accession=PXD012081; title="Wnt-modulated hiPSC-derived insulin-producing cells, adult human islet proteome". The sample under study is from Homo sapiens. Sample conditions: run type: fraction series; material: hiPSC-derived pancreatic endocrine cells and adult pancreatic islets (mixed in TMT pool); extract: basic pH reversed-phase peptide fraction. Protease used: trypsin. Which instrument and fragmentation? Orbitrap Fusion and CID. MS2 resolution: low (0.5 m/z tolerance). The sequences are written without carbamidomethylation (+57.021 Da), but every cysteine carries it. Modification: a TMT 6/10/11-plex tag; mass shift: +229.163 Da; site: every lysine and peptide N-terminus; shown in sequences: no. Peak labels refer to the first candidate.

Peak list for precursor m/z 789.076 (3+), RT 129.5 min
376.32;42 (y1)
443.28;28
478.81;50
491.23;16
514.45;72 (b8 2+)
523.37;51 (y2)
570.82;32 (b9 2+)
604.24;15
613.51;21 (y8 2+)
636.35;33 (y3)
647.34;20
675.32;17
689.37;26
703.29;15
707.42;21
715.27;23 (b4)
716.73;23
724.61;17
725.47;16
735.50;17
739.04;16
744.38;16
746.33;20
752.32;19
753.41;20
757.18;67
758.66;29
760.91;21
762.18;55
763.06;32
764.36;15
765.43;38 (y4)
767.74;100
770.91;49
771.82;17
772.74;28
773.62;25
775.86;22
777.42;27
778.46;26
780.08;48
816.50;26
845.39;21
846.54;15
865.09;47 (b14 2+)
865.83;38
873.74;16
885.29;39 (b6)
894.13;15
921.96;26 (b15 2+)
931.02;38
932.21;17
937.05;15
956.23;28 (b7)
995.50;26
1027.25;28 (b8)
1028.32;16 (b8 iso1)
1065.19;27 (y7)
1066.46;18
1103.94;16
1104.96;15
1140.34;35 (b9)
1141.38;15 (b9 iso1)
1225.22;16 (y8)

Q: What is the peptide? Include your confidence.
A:
1) ELNEAVAALCGDQEIM[+15.9949]K (prob. 0.99)

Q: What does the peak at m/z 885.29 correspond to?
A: m/z 885.29 corresponds to b6, i.e. the first 6 residues (ELNEAV), charge 1+.